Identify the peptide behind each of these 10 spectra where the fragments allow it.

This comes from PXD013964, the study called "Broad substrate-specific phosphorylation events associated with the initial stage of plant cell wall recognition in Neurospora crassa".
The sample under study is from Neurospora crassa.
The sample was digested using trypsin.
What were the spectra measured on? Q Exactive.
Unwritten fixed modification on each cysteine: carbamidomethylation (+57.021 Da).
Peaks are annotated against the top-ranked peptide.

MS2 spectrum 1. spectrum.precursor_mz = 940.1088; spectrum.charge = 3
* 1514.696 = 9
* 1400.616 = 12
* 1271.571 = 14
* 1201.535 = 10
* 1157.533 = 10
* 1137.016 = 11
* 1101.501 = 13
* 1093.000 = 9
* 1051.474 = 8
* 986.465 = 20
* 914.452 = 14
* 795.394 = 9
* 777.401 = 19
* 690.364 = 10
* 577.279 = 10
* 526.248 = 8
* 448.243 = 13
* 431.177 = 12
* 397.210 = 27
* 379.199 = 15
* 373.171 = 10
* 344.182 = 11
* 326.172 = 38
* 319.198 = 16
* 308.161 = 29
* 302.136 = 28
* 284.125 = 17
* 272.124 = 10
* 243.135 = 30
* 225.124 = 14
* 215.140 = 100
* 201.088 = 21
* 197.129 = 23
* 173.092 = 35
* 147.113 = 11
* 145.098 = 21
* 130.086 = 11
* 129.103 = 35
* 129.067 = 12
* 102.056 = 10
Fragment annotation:
- 147.113: y1+ +K
- 319.198: y3+ +TA
- 448.243: y4+ +E
- 577.279: y5+ +E
- 690.364: y6+ +L
- 777.401: y7+ +S
- 914.452: y8+ +H
- 1157.533: y11+ +GGE
- 1271.571: y12+ +N
- 1400.616: y13+ +E
- 986.465: y19++
- 1101.501: y21++ +TE
- 1137.016: y22++ +A
- 1201.535: y23++ +E
- 243.135: b2+ +EI
- 344.182: b3+ +T
- 129.103: y1-H2O+
- 130.086: y1-NH3+
- 1093.000: y21-NH3++
- 225.124: b2-H2O+
- 326.172: b3-H2O+
- 397.210: b4-H2O+
- 526.248: b5-H2O+
- 102.056: a1+
- 215.140: a2+
- 145.098: int TA-CO
- 173.092: int TA
- 201.088: int AE
- 272.124: int AEA
- 373.171: int TAEA
- 431.177: int EATE
Match: EITAEATEGESGKLENGGEHSLEETAK with an M+2 precursor
Certainty: high

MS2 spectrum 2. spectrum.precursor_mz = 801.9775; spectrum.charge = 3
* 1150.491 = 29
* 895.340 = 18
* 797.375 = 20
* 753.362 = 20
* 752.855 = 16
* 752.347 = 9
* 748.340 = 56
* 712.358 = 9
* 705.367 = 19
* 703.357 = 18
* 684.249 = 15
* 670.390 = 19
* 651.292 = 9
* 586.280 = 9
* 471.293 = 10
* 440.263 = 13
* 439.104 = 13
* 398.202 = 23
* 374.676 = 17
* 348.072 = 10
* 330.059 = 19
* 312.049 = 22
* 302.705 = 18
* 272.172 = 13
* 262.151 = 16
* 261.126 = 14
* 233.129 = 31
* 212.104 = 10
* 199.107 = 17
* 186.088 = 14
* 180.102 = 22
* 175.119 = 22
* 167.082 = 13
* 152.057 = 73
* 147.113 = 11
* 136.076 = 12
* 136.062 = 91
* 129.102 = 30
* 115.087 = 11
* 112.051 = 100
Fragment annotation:
- 175.119: y1+ +R
- 262.151: y2+ +S
- 651.292: y6+
- 748.340: y7+ +P
- 374.676: y7++
- 1150.491: y12+
- 684.249: b12++
- 895.340: b8-H3PO4+
- 136.076: imm. Y
Match: GYRS[+79.9663]AS[+79.9663]PNPYGGSSNPGSMNSR with an M+1 precursor
Certainty: low
Other possibilities: GY[+79.9663]RSAS[+79.9663]PNPYGGSSNPGSMNSR with an M+1 precursor (very low)
The fragments leave the site open.

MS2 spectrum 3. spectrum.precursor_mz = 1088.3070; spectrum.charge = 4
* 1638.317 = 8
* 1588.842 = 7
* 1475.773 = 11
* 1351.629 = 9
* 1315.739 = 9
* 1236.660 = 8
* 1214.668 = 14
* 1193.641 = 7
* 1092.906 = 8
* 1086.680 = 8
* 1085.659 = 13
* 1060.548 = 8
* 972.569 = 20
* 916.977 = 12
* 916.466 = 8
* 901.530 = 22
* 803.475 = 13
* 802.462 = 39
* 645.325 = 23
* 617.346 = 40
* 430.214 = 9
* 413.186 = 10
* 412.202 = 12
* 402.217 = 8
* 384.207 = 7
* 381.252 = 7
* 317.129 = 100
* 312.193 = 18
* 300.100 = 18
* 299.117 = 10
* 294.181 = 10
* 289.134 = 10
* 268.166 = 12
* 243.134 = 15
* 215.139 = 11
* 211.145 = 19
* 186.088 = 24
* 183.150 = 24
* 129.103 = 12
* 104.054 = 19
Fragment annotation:
- 617.346: y5+
- 802.462: y7+ +GK
- 901.530: y8+ +V
- 972.569: y9+ +A
- 1085.659: y10+ +L
- 1315.739: y12+ +TE
- 1475.773: y13+ +C
- 1588.842: y14+ +L
- 1236.660: y22++
- 186.088: b2+ +QG
- 317.129: b3+ +M
- 430.214: b4+ +L
- 299.117: b3-H2O+
- 300.100: b3-NH3+
- 412.202: b4-H2O+
- 413.186: b4-NH3+
- 289.134: a3+
- 402.217: a4+
- 183.150: int LP-CO
- 211.145: int LP
- 215.139: int LT
- 243.134: int EL
- 294.181: int PLT-H2O
- 312.193: int PLT
- 645.325: int PLTFAD
- 104.054: imm. M
Match: QGMLPLTFADPADYDKISPEDKVDILCTELAVGKPITMR with an M+2 precursor
Certainty: fairly high

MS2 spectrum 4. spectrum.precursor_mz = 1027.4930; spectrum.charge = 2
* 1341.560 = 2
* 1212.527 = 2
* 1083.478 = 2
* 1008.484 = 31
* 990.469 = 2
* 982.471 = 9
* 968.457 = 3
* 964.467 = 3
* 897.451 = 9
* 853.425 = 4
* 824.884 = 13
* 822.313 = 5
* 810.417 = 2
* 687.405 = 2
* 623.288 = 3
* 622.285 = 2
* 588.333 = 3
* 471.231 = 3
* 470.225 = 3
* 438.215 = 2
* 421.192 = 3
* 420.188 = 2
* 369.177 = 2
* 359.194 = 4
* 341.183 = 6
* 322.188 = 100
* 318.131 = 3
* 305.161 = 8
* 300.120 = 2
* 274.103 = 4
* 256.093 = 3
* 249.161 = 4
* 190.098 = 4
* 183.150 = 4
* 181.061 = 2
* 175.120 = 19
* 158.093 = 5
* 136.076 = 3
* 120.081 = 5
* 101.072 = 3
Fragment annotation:
- 175.120: y1+ +R
- 853.425: y8+
- 968.457: y9+ +D
- 1083.478: y10+ +D
- 1212.527: y11+ +E
- 1341.560: y12+ +E
- 824.884: y15++ +PPI
- 158.093: y1-NH3+
- 249.161: a2+
- 101.072: imm. Q
- 136.076: imm. Y
Match: IYQPPIEEDDEAAAQHAR with an M+1 precursor
Certainty: fairly high

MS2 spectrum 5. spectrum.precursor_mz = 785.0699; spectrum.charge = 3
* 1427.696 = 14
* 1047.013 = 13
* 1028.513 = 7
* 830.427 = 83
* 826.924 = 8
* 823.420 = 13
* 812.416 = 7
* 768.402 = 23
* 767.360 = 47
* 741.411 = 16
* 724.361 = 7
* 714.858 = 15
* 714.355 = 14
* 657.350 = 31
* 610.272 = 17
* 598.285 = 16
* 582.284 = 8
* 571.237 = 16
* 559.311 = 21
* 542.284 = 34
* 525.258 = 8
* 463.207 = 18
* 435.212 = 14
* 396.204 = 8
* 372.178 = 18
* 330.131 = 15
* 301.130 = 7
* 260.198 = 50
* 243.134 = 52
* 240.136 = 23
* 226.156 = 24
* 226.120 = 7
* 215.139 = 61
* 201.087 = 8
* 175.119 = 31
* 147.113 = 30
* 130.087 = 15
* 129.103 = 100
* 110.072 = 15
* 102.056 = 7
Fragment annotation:
- 147.113: y1+ +K
- 260.198: y2+ +L
- 559.311: y5+ +PSD
- 830.427: y8+ +PSS
- 1427.696: y13+
- 714.355: y13++
- 826.924: y15++ +PK
- 243.134: b2+ +LE
- 372.178: b3+ +E
- 1047.013: b19++
- 129.103: y1-H2O+
- 130.087: y1-NH3+
- 542.284: y5-NH3+
- 812.416: y8-H2O+
- 215.139: a2+
- 201.087: int EA
- 226.156: int KP
- 330.131: int EEA
- 571.237: int PSSPSD
- 598.285: int PEENK
- 102.056: imm. E
- 714.858: y13++ M+1
Match: LEEAEKPKPEENKPSSPSDLK with an M+1 precursor
Certainty: fairly high

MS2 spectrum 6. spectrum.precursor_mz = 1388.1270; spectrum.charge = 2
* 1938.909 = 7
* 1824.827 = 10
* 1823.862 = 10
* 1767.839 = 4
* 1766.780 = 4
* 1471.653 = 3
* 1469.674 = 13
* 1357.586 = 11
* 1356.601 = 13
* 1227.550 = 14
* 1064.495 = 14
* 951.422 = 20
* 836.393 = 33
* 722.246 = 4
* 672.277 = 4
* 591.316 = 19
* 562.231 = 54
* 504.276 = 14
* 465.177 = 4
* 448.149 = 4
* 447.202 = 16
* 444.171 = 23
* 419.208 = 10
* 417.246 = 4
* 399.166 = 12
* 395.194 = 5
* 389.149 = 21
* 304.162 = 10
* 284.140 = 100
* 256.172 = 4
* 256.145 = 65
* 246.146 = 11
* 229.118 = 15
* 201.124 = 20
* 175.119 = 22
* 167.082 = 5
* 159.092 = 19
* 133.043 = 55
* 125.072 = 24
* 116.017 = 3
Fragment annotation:
- 175.119: y1+ +R
- 304.162: y2+ +E
- 417.246: y3+ +L
- 504.276: y4+ +S
- 591.316: y5+ +S
- 836.393: y7+ +NM
- 951.422: y8+ +D
- 1064.495: y9+ +L
- 1227.550: y10+ +Y
- 1356.601: y11+ +E
- 1469.674: y12+ +L
- 1823.862: y16+
- 1938.909: y17+ +D
- 229.118: b2+ +DL
- 389.149: b3+ +C
- 672.277: b5+ +PW
- 201.124: a2+
- 444.171: int CPW
- 447.202: int PWY
- 448.149: int DNMS
- 465.177: int WYD
- 562.231: int PWYD
- 133.043: imm. C(cam)
- 159.092: imm. W
Match: DLCPWYDGPSLLEYLDNMSSLER with an M+2 precursor
Certainty: high

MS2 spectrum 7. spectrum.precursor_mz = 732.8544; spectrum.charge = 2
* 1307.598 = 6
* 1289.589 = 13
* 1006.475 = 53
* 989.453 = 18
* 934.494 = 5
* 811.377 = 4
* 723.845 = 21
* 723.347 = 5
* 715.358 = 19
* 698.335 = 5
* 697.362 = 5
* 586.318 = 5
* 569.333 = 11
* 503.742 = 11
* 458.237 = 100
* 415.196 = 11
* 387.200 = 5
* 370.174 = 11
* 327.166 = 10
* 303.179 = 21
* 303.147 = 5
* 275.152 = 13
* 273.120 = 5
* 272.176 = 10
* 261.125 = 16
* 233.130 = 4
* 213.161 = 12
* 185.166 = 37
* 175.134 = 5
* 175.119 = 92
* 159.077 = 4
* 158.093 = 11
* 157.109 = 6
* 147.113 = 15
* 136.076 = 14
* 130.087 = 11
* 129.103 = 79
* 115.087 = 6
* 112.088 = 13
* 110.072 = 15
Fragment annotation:
- 175.119: y1+ +R
- 387.200: y3+ +PD
- 458.237: y4+ +A
- 811.377: y7+ +HTD
- 1307.598: y11+
- 1006.475: b8+
- 503.742: b8++
- 1289.589: b11+ +APD
- 157.109: y1-H2O+
- 158.093: y1-NH3+
- 273.120: y2-NH3+
- 370.174: y3-NH3+
- 303.147: b2-NH3+
- 989.453: b8-NH3+
- 723.347: precursor-H2O++
- 723.845: precursor-NH3++
- 110.072: imm. H
- 112.088: imm. R-NH3
- 136.076: imm. Y
Match: RYFSVHTDAPDR with an M+1 precursor
Certainty: fairly high

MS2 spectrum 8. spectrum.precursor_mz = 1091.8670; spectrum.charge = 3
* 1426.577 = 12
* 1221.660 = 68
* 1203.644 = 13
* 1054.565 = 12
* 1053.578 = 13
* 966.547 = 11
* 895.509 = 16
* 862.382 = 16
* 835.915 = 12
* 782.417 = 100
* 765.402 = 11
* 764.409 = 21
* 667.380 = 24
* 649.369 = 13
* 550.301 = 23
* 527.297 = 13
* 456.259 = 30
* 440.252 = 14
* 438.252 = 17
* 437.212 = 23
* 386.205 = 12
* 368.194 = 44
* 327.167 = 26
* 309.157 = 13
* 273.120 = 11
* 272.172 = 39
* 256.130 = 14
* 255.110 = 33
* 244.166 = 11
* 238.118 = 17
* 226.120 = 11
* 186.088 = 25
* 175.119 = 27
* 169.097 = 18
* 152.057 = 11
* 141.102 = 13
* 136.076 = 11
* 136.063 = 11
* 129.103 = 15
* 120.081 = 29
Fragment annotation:
- 175.119: y1+ +R
- 272.172: y2+ +P
- 456.259: y4+ +PS
- 527.297: y5+ +A
- 782.417: y8+ +PSA
- 895.509: y9+ +L
- 966.547: y10+ +A
- 1053.578: y11+ +S
- 1221.660: y13+ +PA
- 186.088: b2+ +NA
- 273.120: b3+ +S
- 386.205: b4+ +I
- 438.252: y4-H2O+
- 764.409: y8-H2O+
- 1203.644: y13-H2O+
- 255.110: b3-H2O+
- 368.194: b4-H2O+
- 667.380: b7-H2O+
- 141.102: int PA-CO
- 169.097: int PA
- 226.120: int PGA
- 238.118: int PAS-H2O
- 256.130: int PAS
- 327.167: int PASA
- 440.252: int PASAL
Match: NASIVSLPGAGAGAGTGTGAATST[+79.9663]PASALPSAAPSPR with an M+2 precursor
Certainty: very low
Other possibilities: NASIVS[+79.9663]LPGAGAGAGTGTGAATSTPASALPSAAPSPR with an M+2 precursor (very low); NASIVSLPGAGAGAGTGTGAATS[+79.9663]TPASALPSAAPSPR with an M+2 precursor (very low); NASIVSLPGAGAGAGTGTGAAT[+79.9663]STPASALPSAAPSPR with an M+2 precursor (very low)
The fragments leave the site open.

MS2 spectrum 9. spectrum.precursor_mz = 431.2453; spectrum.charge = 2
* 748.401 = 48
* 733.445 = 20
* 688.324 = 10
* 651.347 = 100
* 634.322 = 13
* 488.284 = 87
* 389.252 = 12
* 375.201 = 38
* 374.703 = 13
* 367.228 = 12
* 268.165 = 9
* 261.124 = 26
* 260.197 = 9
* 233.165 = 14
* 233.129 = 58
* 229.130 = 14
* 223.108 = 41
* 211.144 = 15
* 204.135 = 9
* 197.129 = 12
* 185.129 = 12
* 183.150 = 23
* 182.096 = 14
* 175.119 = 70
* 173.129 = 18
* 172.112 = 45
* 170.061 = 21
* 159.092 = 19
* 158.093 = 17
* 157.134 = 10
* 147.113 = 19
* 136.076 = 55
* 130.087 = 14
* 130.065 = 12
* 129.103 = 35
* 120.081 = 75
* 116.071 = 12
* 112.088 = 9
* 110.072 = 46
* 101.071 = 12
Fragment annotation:
- 175.119: y1+ +R
- 375.201: y3+ +GE[+14.0157]
- 488.284: y4+ +L
- 651.347: y5+ +Y
- 748.401: y6+ +P
- 374.703: y6++
- 211.144: b2+ +IP
- 158.093: y1-NH3+
- 634.322: y5-NH3+
- 183.150: a2+
- 233.129: int PY-CO
- 261.124: int PY
- 112.088: imm. R-NH3
- 136.076: imm. Y
Match: IPYLGE[+14.0157]R
Certainty: fairly high

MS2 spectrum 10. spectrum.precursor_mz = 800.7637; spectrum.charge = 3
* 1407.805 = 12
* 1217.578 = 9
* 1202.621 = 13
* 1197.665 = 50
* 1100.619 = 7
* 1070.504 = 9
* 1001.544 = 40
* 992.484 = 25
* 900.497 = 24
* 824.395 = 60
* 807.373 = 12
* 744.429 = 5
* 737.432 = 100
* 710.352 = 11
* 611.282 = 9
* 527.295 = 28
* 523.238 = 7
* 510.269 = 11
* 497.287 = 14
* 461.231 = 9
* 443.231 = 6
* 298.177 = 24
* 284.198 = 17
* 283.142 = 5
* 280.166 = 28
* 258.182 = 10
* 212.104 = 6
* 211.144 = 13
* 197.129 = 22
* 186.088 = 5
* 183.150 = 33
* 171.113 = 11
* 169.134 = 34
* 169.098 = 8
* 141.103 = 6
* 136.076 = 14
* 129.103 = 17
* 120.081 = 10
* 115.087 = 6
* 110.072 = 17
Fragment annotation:
- 527.295: y5+
- 737.432: y7+ +PI
- 900.497: y8+ +Y
- 1001.544: y9+ +T
- 1100.619: y10+ +V
- 1197.665: y11+ +P
- 1407.805: y13+ +PI
- 611.282: b5+
- 710.352: b6+ +V
- 824.395: b7+ +N
- 461.231: b8++ +P
- 992.484: b9+ +A
- 1202.621: b11+ +PI
- 510.269: y5-NH3+
- 807.373: b7-NH3+
- 141.103: int PA-CO
- 169.098: int PA
- 169.134: int PV-CO
- 183.150: int PI-CO
- 197.129: int PV
- 211.144: int PI
- 212.104: int NP
- 280.166: int PVT-H2O
- 283.142: int NPA
- 298.177: int PVT
- 120.081: imm. F
- 136.076: imm. Y
Match: KYFGDVNPAPIPVTYPIPTGPR with an M+1 precursor
Certainty: high